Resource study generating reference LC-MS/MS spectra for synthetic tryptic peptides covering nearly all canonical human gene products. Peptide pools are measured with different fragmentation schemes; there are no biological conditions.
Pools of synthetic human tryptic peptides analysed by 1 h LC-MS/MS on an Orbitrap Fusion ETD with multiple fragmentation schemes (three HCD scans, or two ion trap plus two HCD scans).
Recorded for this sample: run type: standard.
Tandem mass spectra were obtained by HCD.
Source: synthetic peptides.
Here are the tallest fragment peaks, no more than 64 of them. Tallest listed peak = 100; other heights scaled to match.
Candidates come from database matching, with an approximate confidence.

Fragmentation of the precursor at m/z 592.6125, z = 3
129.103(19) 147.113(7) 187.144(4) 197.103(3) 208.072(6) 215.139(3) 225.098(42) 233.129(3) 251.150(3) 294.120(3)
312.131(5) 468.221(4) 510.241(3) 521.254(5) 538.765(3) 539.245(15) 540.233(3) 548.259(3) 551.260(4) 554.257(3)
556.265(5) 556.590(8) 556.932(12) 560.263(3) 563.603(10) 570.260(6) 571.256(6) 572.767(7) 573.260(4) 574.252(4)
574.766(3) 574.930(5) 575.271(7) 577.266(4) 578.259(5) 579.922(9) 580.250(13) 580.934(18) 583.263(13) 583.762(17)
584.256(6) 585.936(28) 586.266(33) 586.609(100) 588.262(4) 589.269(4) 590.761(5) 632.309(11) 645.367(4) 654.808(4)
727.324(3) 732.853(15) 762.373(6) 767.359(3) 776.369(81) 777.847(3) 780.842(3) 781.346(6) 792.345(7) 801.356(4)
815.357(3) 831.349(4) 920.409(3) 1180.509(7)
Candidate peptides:
#1 SHSGVKPYQC(cam)PVC(cam)EK | secure, 99%
Molecular formula: C75H118N22O24S2; Matched intensity: 52%; Precursor neutral mass: 1774.816 Da
What each peak is: 129.103 [y(1)-H2O]; 147.113 [y(1)]; 197.103 [a(2)]; 225.098 [b(2)]; 294.120 [b(3)-H2O]; 312.131 [b(3)]; 468.221 [b(5)]; 563.603 [y(14)^3+]; 572.767 [b(10)^2+]; 586.609 [precursor-H2O^3+]; 590.761 [y(9)^2+]; 632.309 [y(5)]; 654.808 [y(10)^2+]; 732.853 [y(12)^2+]; 767.359 [y(13)-H2O^2+]; 776.369 [y(13)^2+]; 792.345 [y(6)]; 815.357 [b(14)^2+]; 1180.509 [y(9)]